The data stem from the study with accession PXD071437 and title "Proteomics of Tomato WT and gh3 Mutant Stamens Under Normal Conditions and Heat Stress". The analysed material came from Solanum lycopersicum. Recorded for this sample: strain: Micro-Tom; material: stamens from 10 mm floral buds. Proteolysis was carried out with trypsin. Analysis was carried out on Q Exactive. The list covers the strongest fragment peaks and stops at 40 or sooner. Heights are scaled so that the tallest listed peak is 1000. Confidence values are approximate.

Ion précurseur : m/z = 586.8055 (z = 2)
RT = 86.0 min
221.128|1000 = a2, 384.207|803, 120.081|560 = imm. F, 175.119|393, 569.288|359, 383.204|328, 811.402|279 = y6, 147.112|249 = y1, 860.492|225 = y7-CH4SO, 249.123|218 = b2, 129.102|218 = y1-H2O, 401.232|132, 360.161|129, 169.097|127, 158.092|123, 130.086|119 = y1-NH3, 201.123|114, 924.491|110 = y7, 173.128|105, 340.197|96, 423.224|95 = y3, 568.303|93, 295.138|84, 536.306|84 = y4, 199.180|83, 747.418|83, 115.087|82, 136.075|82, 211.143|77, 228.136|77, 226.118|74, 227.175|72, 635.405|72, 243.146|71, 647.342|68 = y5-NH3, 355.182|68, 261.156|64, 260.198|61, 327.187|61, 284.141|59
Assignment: TFLM(+15.99)QIFEK, confident
Modified residues: oxidation on M4; Monoisotopic mass: 1171.5947 Da; Matched intensity: 45%; Backbone bonds with an ion: 5 of 8; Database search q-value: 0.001; Precursor neutral mass: 1171.596 Da; Order taken from the database: T1-F2, M4-Q5, F7-E8